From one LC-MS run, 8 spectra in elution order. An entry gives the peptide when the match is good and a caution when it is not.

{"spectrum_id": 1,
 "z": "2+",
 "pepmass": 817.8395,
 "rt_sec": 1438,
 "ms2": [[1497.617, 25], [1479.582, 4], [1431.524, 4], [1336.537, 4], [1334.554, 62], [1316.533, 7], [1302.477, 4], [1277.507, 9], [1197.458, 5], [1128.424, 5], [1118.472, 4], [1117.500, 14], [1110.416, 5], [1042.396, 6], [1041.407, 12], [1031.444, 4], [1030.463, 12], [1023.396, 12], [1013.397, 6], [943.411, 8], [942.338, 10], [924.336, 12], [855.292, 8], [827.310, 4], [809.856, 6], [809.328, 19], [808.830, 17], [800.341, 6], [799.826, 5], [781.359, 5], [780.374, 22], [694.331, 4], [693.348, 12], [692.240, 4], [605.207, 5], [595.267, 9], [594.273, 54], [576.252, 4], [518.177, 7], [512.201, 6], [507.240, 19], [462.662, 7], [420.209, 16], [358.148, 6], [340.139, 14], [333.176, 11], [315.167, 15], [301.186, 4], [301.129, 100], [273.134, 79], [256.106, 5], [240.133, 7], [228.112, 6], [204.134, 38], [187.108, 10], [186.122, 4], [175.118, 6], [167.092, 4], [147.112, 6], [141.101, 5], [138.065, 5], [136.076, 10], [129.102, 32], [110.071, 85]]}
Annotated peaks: 204.134 -> y1; 333.176 -> y2; 420.209 -> y3; 507.240 -> y4; 594.273 -> y5; 693.348 -> y6; 780.374 -> y7; 1030.463 -> y9; 1117.500 -> y10; 1277.507 -> y11; 1334.554 -> y12; 1497.617 -> y13; 301.129 -> b2; 358.148 -> b3; 518.177 -> b4; 605.207 -> b5; 692.240 -> b6; 855.292 -> b7; 942.338 -> b8; 1041.407 -> b9; 1128.424 -> b10; 1431.524 -> b13; 186.122 -> y1-H2O; 187.108 -> y1-NH3; 315.167 -> y2-H2O; 576.252 -> y5-H2O; 1316.533 -> y12-H2O; 1479.582 -> y13-H2O; 340.139 -> b3-H2O; 924.336 -> b8-H2O; 462.662 -> b8-H2O^2+; 1023.396 -> b9-H2O; 512.201 -> b9-H2O^2+; 1110.416 -> b10-H2O; 1197.458 -> b11-H2O; 273.134 -> a2; 827.310 -> a7; 808.830 -> parent-H2O^2+; 809.328 -> parent-NH3^2+; 110.071 -> Imm-H; 136.076 -> Imm-Y
Likeliest peptide: HYGC(+57.02)SSYSVSSSEK(+57.02)
Certainty: low, 50%
Close rivals: HYGC(+57.02)SSYSVSSSE(+57.02)K - very low, 25%; none of these - very low, 25%

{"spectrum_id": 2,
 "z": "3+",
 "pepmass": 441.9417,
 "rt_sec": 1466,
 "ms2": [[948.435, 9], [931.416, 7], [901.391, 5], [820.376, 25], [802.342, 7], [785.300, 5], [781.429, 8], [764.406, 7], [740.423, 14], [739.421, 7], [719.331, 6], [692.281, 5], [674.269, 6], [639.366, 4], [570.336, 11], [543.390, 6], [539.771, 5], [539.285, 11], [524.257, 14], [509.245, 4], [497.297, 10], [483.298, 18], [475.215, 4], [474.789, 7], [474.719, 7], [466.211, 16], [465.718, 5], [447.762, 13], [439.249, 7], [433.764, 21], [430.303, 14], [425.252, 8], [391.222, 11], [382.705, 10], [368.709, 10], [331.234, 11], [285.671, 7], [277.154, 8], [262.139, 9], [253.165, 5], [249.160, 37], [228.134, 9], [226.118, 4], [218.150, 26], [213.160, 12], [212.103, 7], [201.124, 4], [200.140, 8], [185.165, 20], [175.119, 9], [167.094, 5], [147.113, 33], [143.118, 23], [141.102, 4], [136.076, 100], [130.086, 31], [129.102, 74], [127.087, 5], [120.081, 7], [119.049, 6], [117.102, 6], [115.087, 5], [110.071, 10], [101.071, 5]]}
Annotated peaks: 147.113 -> y1; 218.150 -> y2; 331.234 -> y3; 430.303 -> y4; 543.390 -> y5; 570.336 -> b4; 285.671 -> b4^2+; 781.429 -> b6; 391.222 -> b6^2+; 447.762 -> b7^2+; 497.297 -> b8^2+; 129.102 -> y1-H2O; 130.086 -> y1-NH3; 200.140 -> y2-H2O; 201.124 -> y2-NH3; 253.165 -> b2-NH3; 127.087 -> b2-NH3^2+; 764.406 -> b6-NH3; 382.705 -> b6-NH3^2+; 439.249 -> b7-NH3^2+
Likeliest peptide: LRKD(+57.02)PNIVIAK
Certainty: low, 50%
Close rivals: LRK(+57.02)DPNIVIAK - very low, 15%; (+57.02)-LRKDPNIVIAK - very low, 5%; none of these - very low, 30%

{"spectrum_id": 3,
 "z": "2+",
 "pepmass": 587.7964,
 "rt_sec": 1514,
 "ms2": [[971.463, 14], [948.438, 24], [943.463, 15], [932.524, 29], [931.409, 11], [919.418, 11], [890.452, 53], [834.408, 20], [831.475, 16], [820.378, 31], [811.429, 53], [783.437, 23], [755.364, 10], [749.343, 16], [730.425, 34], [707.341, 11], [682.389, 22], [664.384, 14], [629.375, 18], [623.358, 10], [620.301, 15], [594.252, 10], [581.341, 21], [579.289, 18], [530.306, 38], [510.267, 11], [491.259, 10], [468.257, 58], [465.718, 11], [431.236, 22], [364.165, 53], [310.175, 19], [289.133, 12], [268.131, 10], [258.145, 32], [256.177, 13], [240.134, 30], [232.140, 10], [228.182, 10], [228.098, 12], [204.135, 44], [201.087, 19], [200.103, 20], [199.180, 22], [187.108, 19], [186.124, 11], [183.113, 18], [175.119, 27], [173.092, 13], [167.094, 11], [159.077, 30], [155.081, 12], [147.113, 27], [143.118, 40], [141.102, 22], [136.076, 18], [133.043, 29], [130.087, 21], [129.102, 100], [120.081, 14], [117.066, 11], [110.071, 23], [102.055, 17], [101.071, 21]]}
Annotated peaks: none made
Likeliest peptide: no reliable match

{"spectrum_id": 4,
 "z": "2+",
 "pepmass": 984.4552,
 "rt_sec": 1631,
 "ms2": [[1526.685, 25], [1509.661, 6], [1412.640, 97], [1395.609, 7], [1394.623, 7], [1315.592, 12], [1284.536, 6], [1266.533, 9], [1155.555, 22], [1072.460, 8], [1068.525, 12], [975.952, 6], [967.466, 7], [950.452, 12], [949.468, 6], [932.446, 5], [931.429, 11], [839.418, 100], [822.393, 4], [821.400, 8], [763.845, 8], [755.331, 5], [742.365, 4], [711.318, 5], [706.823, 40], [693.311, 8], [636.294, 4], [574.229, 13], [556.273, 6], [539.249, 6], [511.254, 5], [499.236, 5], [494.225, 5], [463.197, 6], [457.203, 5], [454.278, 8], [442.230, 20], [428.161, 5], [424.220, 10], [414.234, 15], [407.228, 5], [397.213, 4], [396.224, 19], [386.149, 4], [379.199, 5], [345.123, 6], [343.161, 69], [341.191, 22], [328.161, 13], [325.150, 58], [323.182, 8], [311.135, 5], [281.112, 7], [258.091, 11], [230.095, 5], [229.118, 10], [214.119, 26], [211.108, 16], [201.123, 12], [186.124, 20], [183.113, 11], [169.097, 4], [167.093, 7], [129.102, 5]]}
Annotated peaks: 341.191 -> y2; 454.278 -> y3; 742.365 -> y5; 839.418 -> y6; 1068.525 -> y8; 1155.555 -> y9; 1315.592 -> y10; 1412.640 -> y11; 706.823 -> y11^2+; 1526.685 -> y12; 763.845 -> y12^2+; 229.118 -> b2; 343.161 -> b3; 442.230 -> b4; 556.273 -> b5; 129.102 -> y1-H2O; 323.182 -> y2-H2O; 822.393 -> y6-NH3; 950.452 -> y7-NH3; 1394.623 -> y11-H2O; 1395.609 -> y11-NH3; 1509.661 -> y12-NH3; 755.331 -> y12-NH3^2+; 211.108 -> b2-H2O; 325.150 -> b3-H2O; 424.220 -> b4-H2O; 539.249 -> b5-NH3; 636.294 -> b6-NH3; 201.123 -> a2; 414.234 -> a4; 975.952 -> parent-NH3^2+; 186.124 -> internal VN-CO; 214.119 -> internal VN; 230.095 -> internal PC(+57.02)-CO; 258.091 -> internal PC(+57.02); 328.161 -> internal NVN; 345.123 -> internal PC(+57.02)S; 386.149 -> internal QPC(+57.02); 499.236 -> internal PC(+57.02)QL; 574.229 -> internal PC(+57.02)STQ; 693.311 -> internal PC(+57.02)QLH(+57.02)
Likeliest peptide: EVNVNPC(+57.02)STQPC(+57.02)QLH(+57.02)K
Certainty: medium, 75%
Close rivals: none of these - very low, 25%

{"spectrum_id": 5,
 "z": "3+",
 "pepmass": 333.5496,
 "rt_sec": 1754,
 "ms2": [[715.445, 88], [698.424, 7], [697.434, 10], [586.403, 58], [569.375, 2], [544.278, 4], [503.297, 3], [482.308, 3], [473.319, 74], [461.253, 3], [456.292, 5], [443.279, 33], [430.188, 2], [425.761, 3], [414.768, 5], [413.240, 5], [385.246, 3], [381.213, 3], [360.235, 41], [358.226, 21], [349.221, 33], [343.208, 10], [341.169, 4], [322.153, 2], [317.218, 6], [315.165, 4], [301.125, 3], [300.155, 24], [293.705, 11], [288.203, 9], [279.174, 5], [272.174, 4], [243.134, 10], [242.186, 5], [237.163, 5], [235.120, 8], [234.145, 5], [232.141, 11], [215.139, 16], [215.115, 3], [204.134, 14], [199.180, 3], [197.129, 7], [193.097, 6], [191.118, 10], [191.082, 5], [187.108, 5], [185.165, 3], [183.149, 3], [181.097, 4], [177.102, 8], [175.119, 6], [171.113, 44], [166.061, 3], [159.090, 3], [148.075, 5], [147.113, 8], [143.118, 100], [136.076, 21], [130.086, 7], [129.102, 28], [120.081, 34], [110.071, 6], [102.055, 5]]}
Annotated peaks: 175.119 -> y1; 360.235 -> y2; 473.319 -> y3; 237.163 -> y3^2+; 586.403 -> y4; 293.705 -> y4^2+; 715.445 -> y5; 358.226 -> y5^2+; 414.768 -> y6^2+; 443.279 -> y7^2+; 171.113 -> b2; 413.240 -> b4; 343.208 -> y2-NH3; 456.292 -> y3-NH3; 569.375 -> y4-NH3; 697.434 -> y5-H2O; 698.424 -> y5-NH3; 349.221 -> y5-H2O^2+; 143.118 -> a2; 385.246 -> a4; 215.139 -> internal IE-CO; 243.134 -> internal IE; 300.155 -> internal GIE; 102.055 -> Imm-E
Likeliest peptide: IGIEIIK(+57.02)R
Certainty: low, 60%
Close rivals: none of these - low, 40%

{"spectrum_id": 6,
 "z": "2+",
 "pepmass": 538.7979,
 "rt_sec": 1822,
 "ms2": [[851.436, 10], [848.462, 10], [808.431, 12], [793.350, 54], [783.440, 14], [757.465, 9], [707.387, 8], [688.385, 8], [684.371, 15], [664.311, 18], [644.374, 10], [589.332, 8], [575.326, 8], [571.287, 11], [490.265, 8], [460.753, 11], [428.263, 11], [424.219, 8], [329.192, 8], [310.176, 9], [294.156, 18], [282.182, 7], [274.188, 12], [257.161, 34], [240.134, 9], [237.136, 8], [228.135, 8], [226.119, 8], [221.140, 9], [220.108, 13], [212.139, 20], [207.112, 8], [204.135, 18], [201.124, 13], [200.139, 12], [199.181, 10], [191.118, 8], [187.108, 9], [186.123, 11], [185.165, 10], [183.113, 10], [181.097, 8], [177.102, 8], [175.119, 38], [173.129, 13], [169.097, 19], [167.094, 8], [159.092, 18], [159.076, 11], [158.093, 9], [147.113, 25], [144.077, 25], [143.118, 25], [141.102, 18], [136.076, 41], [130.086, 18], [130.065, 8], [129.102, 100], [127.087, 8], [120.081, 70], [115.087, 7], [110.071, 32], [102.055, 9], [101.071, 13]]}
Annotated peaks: 147.113 -> y1; 310.176 -> y2; 424.219 -> y3; 571.287 -> y4; 684.371 -> y5; 783.440 -> y6; 460.753 -> y7^2+; 294.156 -> b2; 130.086 -> y1-NH3; 129.102 -> a1; 110.071 -> Imm-H; 120.081 -> Imm-F; 136.076 -> Imm-Y
Likeliest peptide: (+57.02)-VHVIFNYK
Certainty: fairly high, 85%
Close rivals: none of these - very low, 15%

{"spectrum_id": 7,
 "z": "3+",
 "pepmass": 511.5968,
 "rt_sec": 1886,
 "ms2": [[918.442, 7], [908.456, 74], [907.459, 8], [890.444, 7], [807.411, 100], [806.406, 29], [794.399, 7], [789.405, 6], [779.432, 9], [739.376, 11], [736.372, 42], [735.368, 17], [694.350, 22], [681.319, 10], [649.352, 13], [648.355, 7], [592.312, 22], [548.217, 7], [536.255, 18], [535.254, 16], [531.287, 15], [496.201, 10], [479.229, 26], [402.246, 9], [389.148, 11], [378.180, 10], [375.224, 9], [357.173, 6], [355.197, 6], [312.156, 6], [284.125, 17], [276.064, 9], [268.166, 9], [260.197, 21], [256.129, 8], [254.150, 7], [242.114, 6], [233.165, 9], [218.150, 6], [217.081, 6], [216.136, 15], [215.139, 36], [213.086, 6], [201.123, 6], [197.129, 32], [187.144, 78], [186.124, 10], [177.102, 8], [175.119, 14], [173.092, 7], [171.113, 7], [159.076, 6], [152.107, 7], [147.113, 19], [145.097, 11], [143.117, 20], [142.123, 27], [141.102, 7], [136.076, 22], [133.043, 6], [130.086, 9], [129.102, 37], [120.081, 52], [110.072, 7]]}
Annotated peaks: 147.113 -> y1; 218.150 -> y2; 378.180 -> y3; 479.229 -> y4; 592.312 -> y5; 739.376 -> y6; 186.124 -> b2; 681.319 -> b6; 794.399 -> b7; 129.102 -> y1-H2O; 130.086 -> y1-NH3; 201.123 -> y2-NH3; 120.081 -> Imm-F; 133.043 -> Imm-C(cam)
Likeliest peptide: GKPEPD(+57.02)IFLTC(+57.02)AK
Certainty: very low, 35%
Close rivals: GKPE(+57.02)PDIFLTC(+57.02)AK - very low, 25%; (+57.02)-GKPEPDIFLTC(+57.02)AK - very low, 10%; none of these - very low, 30%

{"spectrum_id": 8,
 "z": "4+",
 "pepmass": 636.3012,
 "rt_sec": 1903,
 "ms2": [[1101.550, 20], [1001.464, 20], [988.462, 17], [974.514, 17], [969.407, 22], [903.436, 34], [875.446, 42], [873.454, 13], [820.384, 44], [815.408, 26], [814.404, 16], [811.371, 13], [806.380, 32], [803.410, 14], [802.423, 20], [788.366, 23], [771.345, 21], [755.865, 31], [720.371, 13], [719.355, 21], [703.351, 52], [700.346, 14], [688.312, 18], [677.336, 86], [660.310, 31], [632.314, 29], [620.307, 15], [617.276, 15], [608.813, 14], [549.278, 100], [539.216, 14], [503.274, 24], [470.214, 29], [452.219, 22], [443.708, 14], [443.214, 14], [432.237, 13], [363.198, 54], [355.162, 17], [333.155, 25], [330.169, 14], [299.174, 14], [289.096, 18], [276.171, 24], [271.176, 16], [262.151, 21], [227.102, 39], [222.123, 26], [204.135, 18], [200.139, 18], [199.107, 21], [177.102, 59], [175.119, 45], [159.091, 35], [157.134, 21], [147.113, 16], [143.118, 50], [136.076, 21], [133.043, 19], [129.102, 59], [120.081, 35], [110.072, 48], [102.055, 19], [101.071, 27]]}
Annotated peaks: 175.119 -> y1; 262.151 -> y2; 363.198 -> y3; 549.278 -> y4; 677.336 -> y5; 806.380 -> y6; 903.436 -> y7; 452.219 -> y7^2+; 333.155 -> b2; 470.214 -> b3; 617.276 -> b4; 988.462 -> b8; 1101.550 -> b9; 755.865 -> b13^2+; 820.384 -> b14^2+; 660.310 -> y5-NH3; 330.169 -> y5-H2O^2+; 788.366 -> y6-H2O; 443.214 -> y7-H2O^2+; 443.708 -> y7-NH3^2+; 811.371 -> b14-H2O^2+; 177.102 -> a1; 199.107 -> internal EP-CO; 227.102 -> internal EP; 355.162 -> internal QEP; 101.071 -> Imm-Q; 102.055 -> Imm-E; 110.072 -> Imm-H; 120.081 -> Imm-F; 159.091 -> Imm-W
Likeliest peptide: (+57.02)-FQHFATQAIHSGQEPEQWTSR
Certainty: medium, 70%
Close rivals: none of these - very low, 30%

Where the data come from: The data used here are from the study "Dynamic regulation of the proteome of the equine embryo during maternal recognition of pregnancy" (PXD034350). The sample is from Equus caballus. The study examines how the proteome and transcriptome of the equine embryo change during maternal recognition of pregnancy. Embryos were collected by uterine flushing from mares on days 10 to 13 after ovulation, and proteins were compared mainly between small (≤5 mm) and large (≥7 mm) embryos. Embryo samples concentrated on 10K Amicon filters, short SDS-PAGE, in-gel reduction, alkylation, LysC and trypsin digestion; nano-LC on a 50 cm C18 EasySpray column coupled to a Q Exactive HF-X, data-dependent acquisition, MaxQuant analysis. Sample conditions: material: embryo (conceptus). The sample was digested using trypsin. Fragmentation = HCD.